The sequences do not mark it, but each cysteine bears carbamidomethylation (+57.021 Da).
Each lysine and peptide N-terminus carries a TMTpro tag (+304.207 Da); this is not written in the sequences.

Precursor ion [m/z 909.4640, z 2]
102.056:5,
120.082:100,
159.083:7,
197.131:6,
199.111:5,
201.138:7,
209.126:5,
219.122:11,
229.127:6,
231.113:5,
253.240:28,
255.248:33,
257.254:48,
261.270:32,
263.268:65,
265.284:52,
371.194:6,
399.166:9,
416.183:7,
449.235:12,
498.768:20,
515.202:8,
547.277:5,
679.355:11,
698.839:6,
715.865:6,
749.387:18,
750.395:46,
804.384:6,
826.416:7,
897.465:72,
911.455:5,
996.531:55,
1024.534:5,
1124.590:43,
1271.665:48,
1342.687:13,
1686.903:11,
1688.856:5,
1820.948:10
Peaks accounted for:
547.277  y(5)
679.355  b(4)
750.395  b(5) +A
897.465  b(6) +F
996.531  b(7) +V
1124.590  b(8) +Q
1271.665  b(9) +F
1342.687  b(10) +A
371.194  y(3)-H2O
804.384  y(7)-H2O
102.056  imm. E
120.082  imm. F
Likeliest peptide: STGEAFVQFASQEI
Assignment confidence: 0.99
Calculated monoisotopic mass: 1816.9168 Da
Mass error: -1.8 ppm
Cleavages seen: 7 of 13
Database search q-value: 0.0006
Measured neutral mass: 1816.913 Da
Stretches of unproven order: S1-E4, S11-I14

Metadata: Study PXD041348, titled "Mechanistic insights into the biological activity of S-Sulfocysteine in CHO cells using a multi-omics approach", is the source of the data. The specimen is from Cricetulus griseus. Experimental condition: run type: fraction series; strain: CHO-K1 GS; material: cells; extract: tryptic peptides, high pH reversed-phase fraction; fraction: fraction 2. Protease used: trypsin. Data were collected on timsTOF Pro.